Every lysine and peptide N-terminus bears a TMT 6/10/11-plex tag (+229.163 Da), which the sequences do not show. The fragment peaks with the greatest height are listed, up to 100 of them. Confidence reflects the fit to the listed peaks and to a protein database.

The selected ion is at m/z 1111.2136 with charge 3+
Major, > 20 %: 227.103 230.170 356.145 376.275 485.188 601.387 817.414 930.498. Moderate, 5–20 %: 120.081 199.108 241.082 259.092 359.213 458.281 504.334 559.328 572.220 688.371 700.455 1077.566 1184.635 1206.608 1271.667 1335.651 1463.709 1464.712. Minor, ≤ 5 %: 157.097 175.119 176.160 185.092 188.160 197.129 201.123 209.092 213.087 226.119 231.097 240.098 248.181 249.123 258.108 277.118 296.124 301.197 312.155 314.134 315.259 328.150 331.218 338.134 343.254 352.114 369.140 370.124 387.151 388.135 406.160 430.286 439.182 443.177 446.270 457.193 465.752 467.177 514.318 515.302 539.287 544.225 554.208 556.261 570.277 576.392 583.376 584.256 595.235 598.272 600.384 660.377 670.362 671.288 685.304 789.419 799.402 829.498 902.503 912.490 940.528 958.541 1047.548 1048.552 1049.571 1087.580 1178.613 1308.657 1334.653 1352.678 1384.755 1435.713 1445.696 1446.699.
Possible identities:
1. EVTEELFEEQPEEEISPEEEVPQK | 99%
Mods: only the fixed ones; Calculated monoisotopic mass: 3330.6284 Da; Mass error: -2.8 ppm; Intensity explained: 89%; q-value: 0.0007; Protein match: Titin (sls, Q9I7U4); Order not fixed by the main ion series: P11-E14
Peak identities:
* 376.275 = y1 +K
* 504.334 = y2 +Q
* 601.387 = y3 +P
* 301.197 = y3^2+
* 700.455 = y4 +V
* 829.498 = y5 +E
* 958.541 = y6 +E
* 1087.580 = y7 +E
* 1184.635 = y8 +P
* 1271.667 = y9 +S
* 1384.755 = y10 +I
* 359.213 = b1 +E
* 458.281 = b2 +V
* 559.328 = b3 +T
* 688.371 = b4 +E
* 817.414 = b5 +E
* 930.498 = b6 +L
* 1077.566 = b7 +F
* 1206.608 = b8 +E
* 1335.651 = b9 +E
* 1463.709 = b10 +Q
* 583.376 = y3-18
* 940.528 = y6-18
* 670.362 = b4-18
* 799.402 = b5-18
* 912.490 = b6-18
* 1445.696 = b10-18
* 331.218 = a1
* 430.286 = a2
* 660.377 = a4
* 789.419 = a5
* 902.503 = a6
* 1049.571 = a7
* 1178.613 = a8
* 1435.713 = a10
* 157.097 = internal-SP-28
* 185.092 = internal-SP
* 197.129 = internal-VP
* 199.108 = internal-PE-28
* 201.123 = internal-VT
* 209.092 = internal-PE-18
* 213.087 = internal-TE-18
* 226.119 = internal-QP
* 227.103 = internal-PE
* 231.097 = internal-TE
* 240.098 = internal-EQ-18
* 241.082 = internal-EE-18
* 249.123 = internal-FE-28
* 258.108 = internal-EQ
* 259.092 = internal-EE
* 277.118 = internal-FE
* 296.124 = internal-SPE-18
* 314.134 = internal-SPE
* 338.134 = internal-PEE-18
* 356.145 = internal-PEE
* 369.140 = internal-EEQ-18
* 370.124 = internal-EEE-18
* 387.151 = internal-EEQ
* 388.135 = internal-EEE
* 406.160 = internal-FEE
* 443.177 = internal-SPEE
* 485.188 = internal-PEEE
* 584.256 = internal-PEEEV
* 598.272 = internal-PEEEI
* 685.304 = internal-PEEEIS
* 120.081 = imm. F
* 230.170 = intact tag
* 1464.712 = b10 M+1

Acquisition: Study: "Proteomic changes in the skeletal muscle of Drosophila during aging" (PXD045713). Sample: Drosophila melanogaster. Conditions of this sample: run type: fraction series; strain: w1118; material: thorax (skeletal muscle), male; mixed conditions: age 1 week and 8 weeks; fraction: 15. The digestion used trypsin. Acquired on Orbitrap Fusion with HCD.